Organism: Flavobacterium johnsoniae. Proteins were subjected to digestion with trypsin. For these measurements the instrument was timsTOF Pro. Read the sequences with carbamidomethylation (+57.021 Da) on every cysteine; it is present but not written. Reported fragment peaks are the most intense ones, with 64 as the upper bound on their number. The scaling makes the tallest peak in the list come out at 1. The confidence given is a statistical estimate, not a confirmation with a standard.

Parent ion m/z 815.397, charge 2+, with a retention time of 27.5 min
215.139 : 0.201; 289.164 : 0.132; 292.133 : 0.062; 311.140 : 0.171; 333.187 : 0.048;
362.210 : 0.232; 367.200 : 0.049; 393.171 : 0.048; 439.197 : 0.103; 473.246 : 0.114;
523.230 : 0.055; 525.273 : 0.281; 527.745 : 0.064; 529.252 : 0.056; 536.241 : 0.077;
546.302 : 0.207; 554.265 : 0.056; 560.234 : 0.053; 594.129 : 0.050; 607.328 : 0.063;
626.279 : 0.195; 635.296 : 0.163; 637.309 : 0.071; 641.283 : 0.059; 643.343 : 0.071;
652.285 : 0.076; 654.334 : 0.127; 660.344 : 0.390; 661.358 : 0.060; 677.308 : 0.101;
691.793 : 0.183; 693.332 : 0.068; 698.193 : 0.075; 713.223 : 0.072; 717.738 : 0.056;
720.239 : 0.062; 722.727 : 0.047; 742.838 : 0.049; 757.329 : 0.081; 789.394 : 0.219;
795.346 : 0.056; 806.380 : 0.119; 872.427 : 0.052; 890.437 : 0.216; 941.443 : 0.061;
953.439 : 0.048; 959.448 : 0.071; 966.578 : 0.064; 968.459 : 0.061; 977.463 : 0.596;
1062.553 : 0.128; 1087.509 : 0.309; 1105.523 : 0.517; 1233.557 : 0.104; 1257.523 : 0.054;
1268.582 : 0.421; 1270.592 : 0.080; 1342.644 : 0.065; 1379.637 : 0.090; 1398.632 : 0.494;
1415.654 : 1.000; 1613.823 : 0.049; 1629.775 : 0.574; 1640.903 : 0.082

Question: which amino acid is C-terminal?
Arginine, R.

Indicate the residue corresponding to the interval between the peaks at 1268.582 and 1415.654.
Observed difference: 147.072. Matching residue: phenylalanine (F). Residue mass: 147.068.

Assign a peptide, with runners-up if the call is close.
  TIFYQSTENGSINR	0.99

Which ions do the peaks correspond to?
289.16 y2+
546.30 y5+
660.34 y6+
789.39 y7+
890.44 y8+
977.46 y9+
1105.52 y10+
1268.58 y11+
1415.65 y12+
215.14 b2+
362.21 b3+
525.27 b4+
872.43 y8-H2O+
959.45 y9-H2O+
1087.51 y10-H2O+
626.28 y11-NH3++
1398.63 y12-NH3+
953.44 b8-NH3+
806.38 parent-H2O++
311.14 int FY
439.20 int FYQ

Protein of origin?
S9 family peptidase (BKM63_08090, A0A1J7BVX4), residues 381 to 394 (not unique: other genes encoding it, 1).